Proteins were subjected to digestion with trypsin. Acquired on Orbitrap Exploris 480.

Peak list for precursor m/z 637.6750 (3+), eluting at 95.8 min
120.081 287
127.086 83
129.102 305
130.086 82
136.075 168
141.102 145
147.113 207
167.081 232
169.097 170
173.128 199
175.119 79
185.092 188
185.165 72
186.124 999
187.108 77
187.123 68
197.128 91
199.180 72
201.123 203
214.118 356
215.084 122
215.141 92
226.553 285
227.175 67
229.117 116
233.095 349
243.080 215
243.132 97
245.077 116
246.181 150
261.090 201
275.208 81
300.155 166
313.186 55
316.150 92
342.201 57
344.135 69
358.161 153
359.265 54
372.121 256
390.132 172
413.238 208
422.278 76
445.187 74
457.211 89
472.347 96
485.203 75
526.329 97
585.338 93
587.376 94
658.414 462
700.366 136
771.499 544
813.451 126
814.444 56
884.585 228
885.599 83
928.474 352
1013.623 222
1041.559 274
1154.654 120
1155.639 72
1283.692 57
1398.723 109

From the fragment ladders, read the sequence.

Precursor: m/z 637.6750; charge: 3+; neutral mass: 1910.003 Da.

With water plus a proton (19.018) as the starting point, the y ladder from the C-terminus reads:
y1 147.113: +128.095 = K
y2 275.208: +128.095 = K
y3 422.278: +147.070 = F
y4 585.338: +163.060 = Y
y5 700.366: +115.028 = D
y6 813.451: +113.085 = L/I
y7 928.474: +115.023 = D
y8 1041.559: +113.085 = L/I
y9 1154.654: +113.095 = L/I
y10 1283.692: +129.038 = E
y11 1398.723: +115.031 = D
What is left from the last y ion to MH+: 512.29 = an unassigned stretch

b ions in order from the N-terminus, measured from a proton (1.007):
b2 214.118: +213.111 = a gap consistent with G + R, or N + V
b3 313.186: +99.068 = V

The complement of y 1398.723 lies 200.11 from b 313.186: a gap consistent with L/I + S, or T + V

These singly charged ions give only part of the sequence: <213.111>V<200.11>DELLDLDYFKK. Leu and Ile weigh the same, so both are written L.

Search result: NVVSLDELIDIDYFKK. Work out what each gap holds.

The gap of 213.111 is NV, calculated 213.111.
The gap of 200.11 is SL, calculated 200.116.
Its calculated mass is 1910.004 Da, and the precursor gives 1910.003.

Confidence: high, 99%
Ion assignments: 186.124 = a2, 214.118 = b2, 928.474 = y7, 129.102 = y1-H2O, 120.081 = Imm-F, 1041.559 = y8, 147.113 = y1, 136.075 = Imm-Y, 358.161 = LDE internal, 700.366 = y5, 813.451 = y6, 1154.654 = y9, 1398.723 = y11, 585.338 = y4, 316.150 = SLD internal, 130.086 = y1-NH3, 275.208 = y2, 422.278 = y3, 1283.692 = y10, 342.201 = LID internal, 313.186 = b3